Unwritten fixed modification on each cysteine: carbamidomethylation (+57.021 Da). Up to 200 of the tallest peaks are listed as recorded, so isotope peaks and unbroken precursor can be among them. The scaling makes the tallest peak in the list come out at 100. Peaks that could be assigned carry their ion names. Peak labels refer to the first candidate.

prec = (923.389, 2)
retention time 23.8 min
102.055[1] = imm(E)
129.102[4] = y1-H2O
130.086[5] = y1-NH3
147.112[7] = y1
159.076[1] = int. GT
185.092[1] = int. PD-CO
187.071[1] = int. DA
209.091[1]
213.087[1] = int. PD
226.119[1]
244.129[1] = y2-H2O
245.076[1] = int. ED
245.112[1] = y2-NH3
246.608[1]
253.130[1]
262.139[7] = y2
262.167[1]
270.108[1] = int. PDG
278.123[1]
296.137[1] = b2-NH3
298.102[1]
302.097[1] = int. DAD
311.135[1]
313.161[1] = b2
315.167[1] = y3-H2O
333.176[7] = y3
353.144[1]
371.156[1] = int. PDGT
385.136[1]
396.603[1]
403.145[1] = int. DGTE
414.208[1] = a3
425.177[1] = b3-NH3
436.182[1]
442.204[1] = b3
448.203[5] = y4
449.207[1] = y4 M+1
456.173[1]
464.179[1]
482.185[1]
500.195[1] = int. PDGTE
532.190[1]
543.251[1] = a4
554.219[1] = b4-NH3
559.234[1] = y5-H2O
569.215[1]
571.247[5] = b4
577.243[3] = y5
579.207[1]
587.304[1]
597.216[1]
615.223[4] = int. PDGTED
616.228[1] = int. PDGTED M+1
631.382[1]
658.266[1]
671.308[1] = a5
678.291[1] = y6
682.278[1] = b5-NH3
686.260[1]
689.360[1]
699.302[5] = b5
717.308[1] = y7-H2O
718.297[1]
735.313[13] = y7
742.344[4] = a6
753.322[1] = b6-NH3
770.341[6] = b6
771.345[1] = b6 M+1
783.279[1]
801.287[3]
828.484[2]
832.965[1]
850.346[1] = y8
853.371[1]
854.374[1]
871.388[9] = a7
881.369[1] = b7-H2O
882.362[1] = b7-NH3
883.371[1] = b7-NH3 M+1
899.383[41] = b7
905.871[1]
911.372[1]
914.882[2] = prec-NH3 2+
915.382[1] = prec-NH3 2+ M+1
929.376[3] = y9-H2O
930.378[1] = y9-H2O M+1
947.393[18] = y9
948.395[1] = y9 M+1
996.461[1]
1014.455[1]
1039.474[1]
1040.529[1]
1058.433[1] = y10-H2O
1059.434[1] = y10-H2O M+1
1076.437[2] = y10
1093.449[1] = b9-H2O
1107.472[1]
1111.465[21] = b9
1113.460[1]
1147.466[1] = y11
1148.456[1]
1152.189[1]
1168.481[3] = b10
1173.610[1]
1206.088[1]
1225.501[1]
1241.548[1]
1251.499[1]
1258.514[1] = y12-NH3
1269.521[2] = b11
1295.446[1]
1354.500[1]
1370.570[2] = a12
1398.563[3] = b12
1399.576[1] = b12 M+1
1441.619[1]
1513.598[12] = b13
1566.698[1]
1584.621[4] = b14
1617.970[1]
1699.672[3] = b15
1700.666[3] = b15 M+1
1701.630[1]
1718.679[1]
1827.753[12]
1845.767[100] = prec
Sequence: (fo)-QREEQAEPDGTEDADK (confidence 0.85)
Elemental formula: C72H112N22O35 | Intensity explained: 87% | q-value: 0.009 | Protein match: Myosin-6 (Myh6, Q02566) | Position in protein: 369-384 | Species: Mus musculus | Precursor neutral mass: 1844.763 Da | Order not shown by the fragments: Q1-R2

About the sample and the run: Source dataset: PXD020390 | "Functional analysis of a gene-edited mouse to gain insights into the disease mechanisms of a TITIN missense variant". The sample material stems from Mus musculus. The study characterises a CRISPR-edited mouse carrying the titin A178D missense variant, which is linked to non-compaction and dilated cardiomyopathy, to find the disease mechanism. Unsupervised proteomics compared hearts from wild-type and homozygous A178D littermates, with the myofilament and cytoplasmic protein fractions analysed separately. The sample: material: heart. The protease here was trypsin. Data acquired on Q Exactive.